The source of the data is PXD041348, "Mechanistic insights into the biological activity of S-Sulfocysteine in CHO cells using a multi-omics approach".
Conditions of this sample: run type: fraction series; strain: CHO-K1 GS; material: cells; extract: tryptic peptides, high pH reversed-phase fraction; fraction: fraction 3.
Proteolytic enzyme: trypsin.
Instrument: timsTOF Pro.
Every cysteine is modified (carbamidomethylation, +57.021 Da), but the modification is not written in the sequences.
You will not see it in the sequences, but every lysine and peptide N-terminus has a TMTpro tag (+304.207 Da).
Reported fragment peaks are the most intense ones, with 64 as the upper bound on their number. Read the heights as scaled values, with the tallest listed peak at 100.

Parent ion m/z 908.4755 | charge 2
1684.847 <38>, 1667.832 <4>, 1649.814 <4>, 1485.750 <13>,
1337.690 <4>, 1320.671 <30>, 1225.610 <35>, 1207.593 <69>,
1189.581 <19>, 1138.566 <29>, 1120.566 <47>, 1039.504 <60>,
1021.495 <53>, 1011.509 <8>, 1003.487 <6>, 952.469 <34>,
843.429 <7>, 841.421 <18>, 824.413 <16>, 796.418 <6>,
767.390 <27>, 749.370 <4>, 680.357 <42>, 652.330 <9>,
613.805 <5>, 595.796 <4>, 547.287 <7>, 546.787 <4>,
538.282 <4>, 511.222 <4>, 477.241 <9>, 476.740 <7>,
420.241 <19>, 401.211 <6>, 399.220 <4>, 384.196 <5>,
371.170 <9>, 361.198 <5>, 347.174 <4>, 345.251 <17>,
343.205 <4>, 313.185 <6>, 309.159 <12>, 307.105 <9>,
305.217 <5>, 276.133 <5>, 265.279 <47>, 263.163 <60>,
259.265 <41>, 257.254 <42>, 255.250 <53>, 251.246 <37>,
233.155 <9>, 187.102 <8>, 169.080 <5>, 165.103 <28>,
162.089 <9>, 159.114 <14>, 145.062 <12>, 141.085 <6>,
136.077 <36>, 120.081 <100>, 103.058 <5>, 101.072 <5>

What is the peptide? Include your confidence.
- DPYSGQSVSLFQAL, 99%

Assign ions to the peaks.
immonium Q 101.072; immonium F 120.081; immonium Y 136.077; int(SG) 145.062; int(FQ) 276.133; cleaved tag 305.217; y3-H2O+ 313.185; int(FQA) 347.174; b1+ 420.241; b3+ 680.357; b4-H2O+ 749.370; b4+ 767.390; a5+ 796.418; b5+ 824.413; b6+ 952.469; a7+ 1011.509; b7-H2O+ 1021.495; b7+ 1039.504; b8-H2O+ 1120.566; b8+ 1138.566; b9-H2O+ 1207.593; b9+ 1225.610; b10-H2O+ 1320.671; b11+ 1485.750; b13-NH3+ 1667.832; b13+ 1684.847

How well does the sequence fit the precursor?
Referenced to the computed m/z of 908.4760, the error is -0.6 ppm.